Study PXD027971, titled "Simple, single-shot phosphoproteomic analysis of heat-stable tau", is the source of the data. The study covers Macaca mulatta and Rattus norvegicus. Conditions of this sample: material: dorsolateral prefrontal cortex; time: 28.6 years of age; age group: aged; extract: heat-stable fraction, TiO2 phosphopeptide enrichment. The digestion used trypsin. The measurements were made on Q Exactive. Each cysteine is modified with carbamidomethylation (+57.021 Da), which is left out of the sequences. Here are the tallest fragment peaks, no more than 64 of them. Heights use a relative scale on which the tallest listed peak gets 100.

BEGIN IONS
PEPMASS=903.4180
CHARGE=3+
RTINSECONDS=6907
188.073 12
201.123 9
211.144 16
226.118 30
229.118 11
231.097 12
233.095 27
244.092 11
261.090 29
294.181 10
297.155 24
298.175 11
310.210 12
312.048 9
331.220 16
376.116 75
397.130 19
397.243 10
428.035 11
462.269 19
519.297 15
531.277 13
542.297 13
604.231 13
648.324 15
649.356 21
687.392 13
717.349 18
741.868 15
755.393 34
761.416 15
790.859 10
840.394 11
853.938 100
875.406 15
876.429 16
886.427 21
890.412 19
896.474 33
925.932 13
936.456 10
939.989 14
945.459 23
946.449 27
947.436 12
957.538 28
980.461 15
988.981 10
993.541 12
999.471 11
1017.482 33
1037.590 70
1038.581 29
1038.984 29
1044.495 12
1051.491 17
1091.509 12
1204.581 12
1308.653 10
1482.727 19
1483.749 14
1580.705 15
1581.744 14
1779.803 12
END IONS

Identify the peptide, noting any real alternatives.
{"MEDLDQSPLVSSSDS[+79.9663]PPRPQPAFK": 0.95}

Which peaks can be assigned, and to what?
233.095 (a2) | 261.090 (b2) | 294.181 (y2) | 297.155 (QPA internal) | 298.175 (SPL internal) | 310.210 (PLV internal) | 376.116 (b3) | 397.243 (SPLV internal) | 462.269 (y4) | 519.297 (y9++) | 604.231 (b5) | 741.868 (y14-H3PO4++) | 790.859 (y14++) | 840.394 (y15++) | 896.474 (y17-H3PO4++) | 936.456 (y17-H2O++) | 939.989 (y18-H3PO4++) | 945.459 (y17++) | 980.461 (y18-NH3++) | 988.981 (y18++) | 1037.590 (y9) | 1044.495 (y19-NH3++) | 1204.581 (y10) | 1308.653 (y12-H3PO4) | 1482.727 (y14-H3PO4) | 1580.705 (y14)

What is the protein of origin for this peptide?
Reticulon (RTN4, F6UZQ6, Macaca mulatta), residues 1 to 24.

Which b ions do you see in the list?
b2, b3 and b5.